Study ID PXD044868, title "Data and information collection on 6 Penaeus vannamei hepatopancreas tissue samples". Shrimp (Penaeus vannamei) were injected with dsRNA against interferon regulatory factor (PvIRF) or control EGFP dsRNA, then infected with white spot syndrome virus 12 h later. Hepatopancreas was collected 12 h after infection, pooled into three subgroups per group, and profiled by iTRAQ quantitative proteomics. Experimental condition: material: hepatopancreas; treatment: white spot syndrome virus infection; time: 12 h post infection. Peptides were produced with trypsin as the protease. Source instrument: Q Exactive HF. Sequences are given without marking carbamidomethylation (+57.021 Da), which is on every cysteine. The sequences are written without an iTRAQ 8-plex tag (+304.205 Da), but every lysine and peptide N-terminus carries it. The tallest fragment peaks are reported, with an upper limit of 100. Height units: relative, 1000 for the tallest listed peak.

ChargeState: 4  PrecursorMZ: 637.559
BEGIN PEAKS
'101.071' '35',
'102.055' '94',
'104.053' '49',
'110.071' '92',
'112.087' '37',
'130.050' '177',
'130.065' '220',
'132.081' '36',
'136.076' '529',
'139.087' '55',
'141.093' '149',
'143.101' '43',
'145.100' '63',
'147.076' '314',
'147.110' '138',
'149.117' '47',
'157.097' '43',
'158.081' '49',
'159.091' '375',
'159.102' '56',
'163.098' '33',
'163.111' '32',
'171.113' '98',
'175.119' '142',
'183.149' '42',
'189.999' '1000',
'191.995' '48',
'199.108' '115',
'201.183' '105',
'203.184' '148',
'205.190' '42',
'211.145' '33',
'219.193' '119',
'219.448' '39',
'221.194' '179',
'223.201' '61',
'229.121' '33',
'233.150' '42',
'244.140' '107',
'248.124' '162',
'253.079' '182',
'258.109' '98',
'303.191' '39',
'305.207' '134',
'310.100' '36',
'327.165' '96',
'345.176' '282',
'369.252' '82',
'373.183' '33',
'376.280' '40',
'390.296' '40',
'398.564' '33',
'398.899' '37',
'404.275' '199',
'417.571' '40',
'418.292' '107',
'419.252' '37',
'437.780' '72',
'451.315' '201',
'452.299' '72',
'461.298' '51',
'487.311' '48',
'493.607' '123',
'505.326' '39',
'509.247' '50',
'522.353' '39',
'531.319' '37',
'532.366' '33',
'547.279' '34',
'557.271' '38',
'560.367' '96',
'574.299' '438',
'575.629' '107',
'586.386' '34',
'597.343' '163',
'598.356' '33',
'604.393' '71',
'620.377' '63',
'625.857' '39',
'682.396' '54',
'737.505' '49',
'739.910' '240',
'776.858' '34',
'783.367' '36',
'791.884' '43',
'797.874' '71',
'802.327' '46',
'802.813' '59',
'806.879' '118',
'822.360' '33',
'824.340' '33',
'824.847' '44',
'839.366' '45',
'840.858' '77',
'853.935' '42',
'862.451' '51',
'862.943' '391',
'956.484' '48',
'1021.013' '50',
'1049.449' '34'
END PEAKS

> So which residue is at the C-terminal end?
Q (glutamine).

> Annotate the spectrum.
147.08: y1 +Q, 248.12: y2 +T, 345.18: y3 +P, 737.51: b1 +K, 369.25: b1^2+, 437.78: b2^2+ +H, 597.34: b5^2+ +GFD, 398.56: b5^3+, 625.86: b6^2+ +G, 417.57: b6^3+, 682.40: b7^2+ +L, 739.91: b8^2+ +D, 493.61: b8^3+, 862.94: b10^2+ +MD, 575.63: b10^3+, 130.05: y1-NH3, 327.17: y3-H2O, 531.32: b4-NH3^2+, 853.94: b10-H2O^2+, 101.07: imm. Q, 102.06: imm. E, 104.05: imm. M, 110.07: imm. H, 136.08: imm. Y, 159.09: imm. W, 398.90: b5^3+ 13C

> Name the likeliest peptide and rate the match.
KHGFDGLDMDWEYPTQ
Confidence: 90%

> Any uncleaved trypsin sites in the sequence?
1, C-terminal to K1.

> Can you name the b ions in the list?
b1, b2, b5, b6, b7, b8 and b10.

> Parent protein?
Chitinase (C7M84_014271, A0A423STZ3), residues 165 to 180; it is shared, with other genes numbering 7.